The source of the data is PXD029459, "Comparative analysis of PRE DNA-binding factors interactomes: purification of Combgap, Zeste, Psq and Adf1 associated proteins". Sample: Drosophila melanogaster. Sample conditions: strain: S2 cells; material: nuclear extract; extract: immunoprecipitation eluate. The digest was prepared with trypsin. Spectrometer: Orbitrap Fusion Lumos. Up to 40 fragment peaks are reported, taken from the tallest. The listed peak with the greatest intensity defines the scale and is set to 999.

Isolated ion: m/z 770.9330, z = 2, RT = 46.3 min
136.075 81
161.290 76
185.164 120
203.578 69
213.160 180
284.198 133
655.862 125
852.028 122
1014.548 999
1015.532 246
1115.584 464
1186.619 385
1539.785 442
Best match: VLAAATPELAQEISK (90%)
Molecular formula: C68H117N17O23 | Calculated monoisotopic mass: 1539.8508 Da | Precursor error: +0.4 ppm | Explained intensity: 70% | Bonds covered: 5 of 14 | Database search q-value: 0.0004 | Organism: Drosophila melanogaster | Neutral mass: 1539.851 Da
Assigned peaks: a2 (185.164); b2 (213.160); b3 (284.198); y13-H2O++ (655.862); y9 (1014.548); y10 (1115.584); y11 (1186.619)